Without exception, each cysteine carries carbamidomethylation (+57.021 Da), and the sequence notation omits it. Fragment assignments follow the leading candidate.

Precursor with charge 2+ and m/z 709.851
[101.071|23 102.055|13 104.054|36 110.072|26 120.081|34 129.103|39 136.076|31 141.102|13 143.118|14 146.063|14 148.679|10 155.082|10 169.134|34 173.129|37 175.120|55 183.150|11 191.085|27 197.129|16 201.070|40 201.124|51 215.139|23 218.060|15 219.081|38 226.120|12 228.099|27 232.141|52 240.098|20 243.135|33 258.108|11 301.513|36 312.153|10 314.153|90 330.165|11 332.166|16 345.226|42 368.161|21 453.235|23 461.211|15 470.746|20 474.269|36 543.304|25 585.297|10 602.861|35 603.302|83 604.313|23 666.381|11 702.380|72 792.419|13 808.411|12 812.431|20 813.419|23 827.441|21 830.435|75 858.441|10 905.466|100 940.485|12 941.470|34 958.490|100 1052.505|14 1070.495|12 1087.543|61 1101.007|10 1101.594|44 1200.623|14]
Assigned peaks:
  958.490 y8+
  314.153 b3-H2O+
  830.435 y7+
  702.380 y6+
  1087.543 y9+
  175.120 y1+
  232.141 y2+
  201.124 internal SL
  345.226 y3+
  201.070 b2-H2O+
  219.081 b2+
  173.129 internal SL-CO
  104.054 imm(M)
  474.269 y4+
  941.470 y8-NH3+
  243.135 internal LE
  191.085 a2+
  215.139 internal LE-CO
  813.419 y7-NH3+
  101.071 imm(Q)
  240.098 internal EQ-H2O
  470.746 y8-H2O++
  812.431 y7-H2O+
  332.166 b3+
  461.211 b4+
  1200.623 y10+
  102.055 imm(E)
  940.485 y8-H2O+
  258.108 internal EQ
  330.165 internal SLE
  585.297 y5-H2O+
Candidate: MSLEQQVEELGR
Estimated probability: 99%
Modified residues: none | Elemental formula: C58H99N17O22S | Share of listed intensity explained: 58% | Cleavages seen: 9 of 11 | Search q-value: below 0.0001

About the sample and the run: The sample under study is from Streptomyces peucetius subsp. caesius. Proteins were subjected to digestion with trypsin. Instrument used: Q Exactive HF. Fragmentation used: HCD.